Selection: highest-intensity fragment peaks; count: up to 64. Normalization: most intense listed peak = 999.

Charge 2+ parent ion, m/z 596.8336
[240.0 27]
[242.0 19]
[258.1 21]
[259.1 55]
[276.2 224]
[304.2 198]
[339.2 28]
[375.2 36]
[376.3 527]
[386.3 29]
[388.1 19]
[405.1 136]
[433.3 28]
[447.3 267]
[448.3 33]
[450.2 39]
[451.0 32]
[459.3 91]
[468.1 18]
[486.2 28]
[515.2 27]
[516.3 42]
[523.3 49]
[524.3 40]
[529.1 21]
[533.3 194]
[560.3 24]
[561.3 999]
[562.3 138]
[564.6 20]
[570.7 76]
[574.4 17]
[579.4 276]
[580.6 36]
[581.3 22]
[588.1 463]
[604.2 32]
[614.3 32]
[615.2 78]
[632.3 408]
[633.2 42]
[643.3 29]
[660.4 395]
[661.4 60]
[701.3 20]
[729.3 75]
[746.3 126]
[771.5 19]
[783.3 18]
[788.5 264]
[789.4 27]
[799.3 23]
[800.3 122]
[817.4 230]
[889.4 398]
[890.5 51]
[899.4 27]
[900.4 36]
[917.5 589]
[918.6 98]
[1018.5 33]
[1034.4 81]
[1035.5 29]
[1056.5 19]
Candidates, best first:
#1 FQEQVNAK(+229.16): confident, 99%
Formula: C50[13C]4H86N13[15N]O16; Theoretical neutral mass: 1191.6451 Da; Explained intensity: 77%; Backbone bonds with an ion: 7 of 7; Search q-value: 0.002; Protein: Lysine--tRNA ligase, heat inducible (lysU, P0A8N6); Residues: 440-447; Neutral mass: 1191.653 Da; Order not shown by the fragments: none
Explained peaks: 258.1 = b(2)-H2O, 259.1 = b(2)-NH3, 276.2 = b(2), 376.3 = y(1), 405.1 = b(3), 447.3 = y(2), 448.3 = y(2) isotope, 459.3 = y(6)++, 515.2 = b(4)-H2O, 523.3 = y(7)++, 533.3 = b(4), 561.3 = y(3), 562.3 = y(3) isotope, 588.1 = p-H2O++, 604.2 = a(5), 614.3 = b(5)-H2O, 615.2 = b(5)-NH3, 632.3 = b(5), 633.2 = b(5) isotope, 643.3 = y(4)-NH3, 660.4 = y(4), 661.4 = y(4) isotope, 729.3 = b(6)-NH3, 746.3 = b(6), 788.5 = y(5), 799.3 = b(7)-H2O, 800.3 = b(7)-NH3, 817.4 = b(7), 899.4 = y(6)-H2O, 900.4 = y(6)-NH3, 917.5 = y(6), 918.6 = y(6) isotope

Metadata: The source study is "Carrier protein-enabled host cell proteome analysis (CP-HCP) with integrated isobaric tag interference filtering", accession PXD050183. Sample organism: Escherichia coli. Sample details: strain: DH5-alpha; material: cell lysate digest; medium: LB broth. The protease used was trypsin. Spectra from Orbitrap Fusion, fragmentation method CID. Fragment m/z values are accurate only to about 0.5.